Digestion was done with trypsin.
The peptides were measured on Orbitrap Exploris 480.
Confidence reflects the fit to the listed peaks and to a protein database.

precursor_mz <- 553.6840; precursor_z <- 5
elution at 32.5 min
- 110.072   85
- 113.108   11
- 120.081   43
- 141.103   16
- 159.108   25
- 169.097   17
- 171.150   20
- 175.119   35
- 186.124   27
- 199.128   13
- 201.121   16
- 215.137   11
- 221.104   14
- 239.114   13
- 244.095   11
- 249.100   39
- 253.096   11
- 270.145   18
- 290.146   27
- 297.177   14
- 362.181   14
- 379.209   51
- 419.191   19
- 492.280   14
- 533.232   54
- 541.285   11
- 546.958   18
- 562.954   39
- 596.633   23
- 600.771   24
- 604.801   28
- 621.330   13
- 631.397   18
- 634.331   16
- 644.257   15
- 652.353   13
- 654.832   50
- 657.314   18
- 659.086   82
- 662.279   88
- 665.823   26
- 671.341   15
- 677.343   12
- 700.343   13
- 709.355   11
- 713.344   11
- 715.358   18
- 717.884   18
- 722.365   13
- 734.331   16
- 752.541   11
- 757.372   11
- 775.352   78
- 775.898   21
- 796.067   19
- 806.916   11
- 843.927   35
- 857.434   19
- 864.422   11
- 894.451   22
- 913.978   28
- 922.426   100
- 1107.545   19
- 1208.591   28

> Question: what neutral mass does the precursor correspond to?
With 1.00728 as the proton mass, (m/z − 1.00728) × 5 = 2763.384 Da.

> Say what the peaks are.
y1 at 175.12 | y2 at 290.15 | y3 at 419.19 | y4 at 533.23 | y5 at 662.28 | y6 at 775.35 | y7 at 922.43 | y8 at 1107.55 | y9 at 1208.59 | y9^2 at 604.80 | y11^2 at 717.88 | y13^2 at 843.93 | y13^3 at 562.95 | y14^2 at 894.45 | y14^3 at 596.63 | y15^3 at 634.33 | y16^3 at 677.34 | y17^3 at 715.36 | y19^3 at 796.07 | b3 at 379.21 | b5 at 621.33 | b7 at 864.42 | b11^2 at 665.82 | b12^2 at 722.37 | b3-17 at 362.18 | b11-17^2 at 657.31 | internal-LT at 215.14 | internal-TH-18 at 221.10 | internal-TH at 239.11 | internal-EN at 244.10 | internal-HD at 253.10 | immonium H at 110.07 | immonium F at 120.08

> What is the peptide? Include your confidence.
LQHLENELTHDIITK[Carbamidomethyl]FLENEDR [high, 90%]

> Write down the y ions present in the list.
y1, y2, y3, y4, y5, y6, y7, y8, y9, y11, y13, y14, y15, y16, y17 and y19.